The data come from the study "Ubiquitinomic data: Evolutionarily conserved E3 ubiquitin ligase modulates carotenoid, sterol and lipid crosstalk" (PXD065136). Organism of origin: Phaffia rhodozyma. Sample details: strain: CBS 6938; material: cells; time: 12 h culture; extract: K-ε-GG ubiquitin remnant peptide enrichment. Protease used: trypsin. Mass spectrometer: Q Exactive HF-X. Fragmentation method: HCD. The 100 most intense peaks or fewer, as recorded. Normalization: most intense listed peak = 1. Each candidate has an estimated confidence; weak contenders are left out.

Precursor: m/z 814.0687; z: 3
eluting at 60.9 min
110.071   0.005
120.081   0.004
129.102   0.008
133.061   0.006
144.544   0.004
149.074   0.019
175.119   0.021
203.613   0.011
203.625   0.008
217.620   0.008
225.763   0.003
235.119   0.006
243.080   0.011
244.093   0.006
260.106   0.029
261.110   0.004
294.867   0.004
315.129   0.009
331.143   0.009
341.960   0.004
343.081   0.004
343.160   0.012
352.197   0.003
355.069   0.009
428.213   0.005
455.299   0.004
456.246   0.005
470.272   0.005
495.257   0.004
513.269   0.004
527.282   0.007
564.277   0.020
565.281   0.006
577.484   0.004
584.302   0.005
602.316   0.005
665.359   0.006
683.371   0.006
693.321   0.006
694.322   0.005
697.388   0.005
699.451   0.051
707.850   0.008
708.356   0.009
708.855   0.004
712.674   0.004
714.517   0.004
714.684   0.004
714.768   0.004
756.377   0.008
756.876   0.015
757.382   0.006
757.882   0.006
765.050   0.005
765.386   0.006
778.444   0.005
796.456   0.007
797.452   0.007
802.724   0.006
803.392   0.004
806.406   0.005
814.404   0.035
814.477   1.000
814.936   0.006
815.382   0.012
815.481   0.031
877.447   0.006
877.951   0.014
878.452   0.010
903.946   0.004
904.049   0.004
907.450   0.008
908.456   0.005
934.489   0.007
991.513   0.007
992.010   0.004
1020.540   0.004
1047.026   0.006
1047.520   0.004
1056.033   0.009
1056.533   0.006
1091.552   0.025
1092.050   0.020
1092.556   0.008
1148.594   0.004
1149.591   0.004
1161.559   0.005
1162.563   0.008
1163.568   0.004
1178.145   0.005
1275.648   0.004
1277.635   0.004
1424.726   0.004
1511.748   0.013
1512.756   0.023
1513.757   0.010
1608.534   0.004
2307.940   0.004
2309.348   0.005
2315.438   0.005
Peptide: MQAENIK[+114.0429]PHEQLTLEPYER
Chance of being right: 99%
Mods: a diglycine remnant of ubiquitin on K7; Chemical formula: C105H166N30O35S; Monoisotopic mass: 2439.1853 Da; Precursor mass error: -0.4 ppm; Share of listed intensity explained: 14%; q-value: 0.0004; Protein match: rRNA 2'-O-methyltransferase fibrillarin (A0A0F7SJM5); Position in protein: 294-312; Measured neutral mass: 2439.184 Da
Matched peaks: [(110.071, "Imm-H"), (175.119, "y1"), (243.080, "b2-NH3"), (260.106, "b2"), (261.110, "b2 isotope"), (315.129, "int. AEN"), (331.143, "b3"), (428.213, "int. AENI"), (470.272, "int. NIK[+114.0429]"), (564.277, "y4"), (565.281, "y4 isotope"), (693.321, "y5"), (694.322, "y5 isotope"), (707.850, "y11^2"), (708.356, "y11^2 isotope"), (708.855, "y11^2 2nd isotope"), (756.377, "y12^2"), (806.406, "y6"), (877.447, "y13^2"), (907.450, "y7"), (908.456, "y7 isotope"), (1020.540, "y8"), (1047.026, "y16-NH3^2"), (1047.520, "y16-NH3^2 isotope"), (1148.594, "y9"), (1149.591, "y9 isotope"), (1277.635, "y10"), (1511.748, "y12"), (1512.756, "y12 isotope"), (1513.757, "y12 2nd isotope")]